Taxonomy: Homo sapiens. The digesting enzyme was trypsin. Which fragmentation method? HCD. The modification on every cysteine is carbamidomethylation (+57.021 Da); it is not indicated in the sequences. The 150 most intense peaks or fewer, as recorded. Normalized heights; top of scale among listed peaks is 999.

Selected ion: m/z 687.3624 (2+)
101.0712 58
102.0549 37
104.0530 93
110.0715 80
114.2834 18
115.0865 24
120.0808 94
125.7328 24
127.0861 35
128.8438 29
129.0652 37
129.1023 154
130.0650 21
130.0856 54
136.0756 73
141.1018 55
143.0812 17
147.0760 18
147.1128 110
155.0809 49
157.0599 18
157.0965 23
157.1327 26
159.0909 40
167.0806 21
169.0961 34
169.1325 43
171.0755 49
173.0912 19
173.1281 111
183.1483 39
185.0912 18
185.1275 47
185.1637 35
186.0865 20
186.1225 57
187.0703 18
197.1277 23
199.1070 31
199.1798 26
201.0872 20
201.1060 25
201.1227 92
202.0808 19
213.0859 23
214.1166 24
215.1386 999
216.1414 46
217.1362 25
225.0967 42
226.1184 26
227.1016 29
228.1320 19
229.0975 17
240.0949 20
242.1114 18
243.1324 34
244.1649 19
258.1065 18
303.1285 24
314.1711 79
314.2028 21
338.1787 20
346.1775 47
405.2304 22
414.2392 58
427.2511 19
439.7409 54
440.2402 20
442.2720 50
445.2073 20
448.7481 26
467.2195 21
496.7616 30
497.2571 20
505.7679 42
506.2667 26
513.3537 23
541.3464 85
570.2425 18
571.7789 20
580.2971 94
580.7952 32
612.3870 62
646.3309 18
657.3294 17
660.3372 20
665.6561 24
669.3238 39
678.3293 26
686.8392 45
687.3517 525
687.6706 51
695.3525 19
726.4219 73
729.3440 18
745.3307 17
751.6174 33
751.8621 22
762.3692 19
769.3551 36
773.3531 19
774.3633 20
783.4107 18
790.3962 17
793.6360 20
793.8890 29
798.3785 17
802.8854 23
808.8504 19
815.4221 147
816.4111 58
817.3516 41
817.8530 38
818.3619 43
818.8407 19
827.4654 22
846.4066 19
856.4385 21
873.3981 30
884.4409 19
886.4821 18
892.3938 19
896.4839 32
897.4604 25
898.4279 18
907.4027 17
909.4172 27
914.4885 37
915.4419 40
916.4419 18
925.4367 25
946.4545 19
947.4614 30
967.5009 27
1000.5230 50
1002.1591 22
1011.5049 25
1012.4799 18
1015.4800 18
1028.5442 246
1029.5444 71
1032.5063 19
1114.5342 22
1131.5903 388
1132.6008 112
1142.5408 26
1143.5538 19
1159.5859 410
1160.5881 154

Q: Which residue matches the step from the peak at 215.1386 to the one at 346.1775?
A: The gap equals 131.0389 and corresponds to methionine (M), which has a residue mass of 131.0405.

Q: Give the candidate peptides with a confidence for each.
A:
- RTALVANTSNMPV (confidence 99%)

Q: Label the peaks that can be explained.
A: [(104.0530, "immonium M"), (155.0809, "int(TA-H2O)"), (157.1327, "int(AL-CO)"), (173.0912, "int(TA)"), (185.1275, "int(AL)"), (186.0865, "int(AN)"), (197.1277, "y2-H2O"), (201.1060, "int(MP-CO)"), (202.0808, "int(SN)"), (215.1386, "y2"), (216.1414, "y2 isotope"), (229.0975, "int(MP)"), (303.1285, "int(NTS)"), (346.1775, "y3"), (405.2304, "b8-H2O^2"), (414.2392, "b8^2"), (442.2720, "b4"), (448.7481, "b9-H2O^2"), (505.7679, "b10-H2O^2"), (506.2667, "b10-H2O^2 isotope"), (541.3464, "b5"), (571.7789, "b11-NH3^2"), (580.2971, "b11^2"), (580.7952, "b11^2 isotope"), (612.3870, "b6"), (726.4219, "b7"), (827.4654, "b8"), (896.4839, "b9-H2O"), (1011.5049, "b10-NH3"), (1028.5442, "b10"), (1029.5444, "b10 isotope"), (1131.5903, "a11"), (1132.6008, "a11 isotope"), (1159.5859, "b11"), (1160.5881, "b11 isotope")]

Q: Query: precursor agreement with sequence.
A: The calculated m/z equals 687.3639; accordingly, the error equals -2.2 ppm.